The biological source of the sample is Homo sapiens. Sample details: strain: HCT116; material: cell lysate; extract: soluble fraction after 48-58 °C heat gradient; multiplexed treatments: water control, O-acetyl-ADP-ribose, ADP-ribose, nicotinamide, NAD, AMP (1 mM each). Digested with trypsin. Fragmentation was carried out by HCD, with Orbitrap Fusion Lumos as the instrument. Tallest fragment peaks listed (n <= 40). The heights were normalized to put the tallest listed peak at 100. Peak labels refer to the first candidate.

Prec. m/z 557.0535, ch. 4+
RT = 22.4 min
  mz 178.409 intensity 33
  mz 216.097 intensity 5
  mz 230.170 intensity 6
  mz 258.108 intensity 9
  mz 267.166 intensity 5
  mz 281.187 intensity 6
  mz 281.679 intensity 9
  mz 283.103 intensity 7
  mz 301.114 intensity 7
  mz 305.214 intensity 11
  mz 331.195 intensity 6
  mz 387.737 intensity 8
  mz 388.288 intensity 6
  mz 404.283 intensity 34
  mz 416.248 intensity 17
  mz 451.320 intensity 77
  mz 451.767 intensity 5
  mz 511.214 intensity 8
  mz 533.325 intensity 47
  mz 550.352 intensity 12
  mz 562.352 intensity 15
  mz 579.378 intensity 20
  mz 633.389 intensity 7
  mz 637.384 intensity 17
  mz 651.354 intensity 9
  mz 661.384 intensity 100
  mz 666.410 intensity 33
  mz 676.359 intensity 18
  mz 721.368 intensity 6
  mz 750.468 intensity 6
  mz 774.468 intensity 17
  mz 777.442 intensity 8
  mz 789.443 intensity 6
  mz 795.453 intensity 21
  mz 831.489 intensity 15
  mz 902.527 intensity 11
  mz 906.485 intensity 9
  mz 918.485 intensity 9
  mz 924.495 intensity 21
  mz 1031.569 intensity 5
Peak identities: 661.384 -> b3+, 451.320 -> y1+, 533.325 -> b2+, 404.283 -> b1+, 666.410 -> y3+, 924.495 -> y5+, 795.453 -> y4+, 579.378 -> y2+, 774.468 -> b4+, 831.489 -> b5+, 562.352 -> y2-NH3+, 902.527 -> b6+, 305.214 -> intact tag, 258.108 -> int(EQ), 281.679 -> y2-NH3++, 906.485 -> y5-H2O+, 777.442 -> y4-H2O+, 283.103 -> int(EGN-H2O), 301.114 -> int(EGN), 633.389 -> a3+, 1031.569 -> b7+, 216.097 -> int(SQ)
Possible identities:
1. [TMTpro]-VEQLGAEGNVEESQK[TMTpro] (99%)
Chemical formula: C82[13C]14H159N21[15N]4O34
Theoretical neutral mass: 2224.1832 Da
Error: +0.7 ppm
Explained intensity: 73%
Backbone bonds with an ion: 12 of 14
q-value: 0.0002
Taxon: Homo sapiens
Order not fixed by the main ion series: G8-V10